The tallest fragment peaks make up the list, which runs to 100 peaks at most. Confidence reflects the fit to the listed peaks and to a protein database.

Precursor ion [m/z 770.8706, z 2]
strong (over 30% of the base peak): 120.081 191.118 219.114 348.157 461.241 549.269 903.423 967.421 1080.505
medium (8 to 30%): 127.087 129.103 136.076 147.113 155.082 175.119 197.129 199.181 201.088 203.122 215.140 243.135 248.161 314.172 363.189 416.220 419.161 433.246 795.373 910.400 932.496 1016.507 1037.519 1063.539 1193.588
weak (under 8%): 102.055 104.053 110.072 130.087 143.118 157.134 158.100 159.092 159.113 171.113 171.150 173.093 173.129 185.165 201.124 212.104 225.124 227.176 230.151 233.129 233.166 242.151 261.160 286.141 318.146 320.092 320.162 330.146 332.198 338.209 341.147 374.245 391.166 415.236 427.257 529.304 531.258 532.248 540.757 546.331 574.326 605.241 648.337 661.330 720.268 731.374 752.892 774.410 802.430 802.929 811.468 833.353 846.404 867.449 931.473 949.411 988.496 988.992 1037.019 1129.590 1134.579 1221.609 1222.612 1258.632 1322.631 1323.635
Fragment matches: 102.055 = imm. E, 104.053 = imm. M, 120.081 = imm. F, 129.103 = y1-H2O, 130.087 = y1-NH3, 143.118 = internal-LG-CO, 147.113 = y1, 159.092 = imm. W, 171.113 = internal-LG, 173.093 = internal-AE-CO, 191.118 = a2, 199.181 = internal-LL-CO, 201.088 = internal-AE, 215.140 = internal-EL-CO, 219.114 = b2, 225.124 = internal-EL-H2O, 227.176 = internal-LL, 230.151 = y2-H2O, 243.135 = internal-EL, 248.161 = y2, 286.141 = internal-LGD, 314.172 = internal-AEL, 320.092 = internal-GDM(+15.99), 320.162 = a3, 330.146 = b3-H2O, 348.157 = b3, 363.189 = y3, 419.161 = internal-GDM(+15.99)V, 427.257 = internal-AELL, 433.246 = a4, 461.241 = b4, 531.258 = y4-H2O, 540.757 = y9 2+, 546.331 = a5, 549.269 = y4, 574.326 = b5, 648.337 = y5, 731.374 = y6-CH4SO, 795.373 = y6, 846.404 = y7-CH4SO, 903.423 = y8-CH4SO, 910.400 = y7, 949.411 = y8-H2O, 967.421 = y8, 1016.507 = y9-CH4SO, 1080.505 = y9, 1129.590 = y10-CH4SO, 1193.588 = y10, 1258.632 = y11-CH4SO, 1322.631 = y11, 1323.635 = y11 isotope
Top candidate: FAELLGDM(+15.99)VWDTK (very strong, 99%)
PTMs: oxidation on M8
Elemental formula: C70H105N15O22S
Precursor error: -0.8 ppm
Matched intensity: 77%
Cleavages seen: 11 of 12
Residues the ladder does not order: F1-A2

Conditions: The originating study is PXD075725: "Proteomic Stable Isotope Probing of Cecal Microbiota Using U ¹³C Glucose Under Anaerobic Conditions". The sample: organism: mouse cecal microbiota; treatment: 100% U-13C glucose labelling; medium: deoxygenated M9 medium with 0.3 g/L sodium thioglycolate; setting: anaerobic incubation. Peptides were generated by digestion with trypsin. MS/MS on Orbitrap Fusion Lumos, fragmentation by HCD.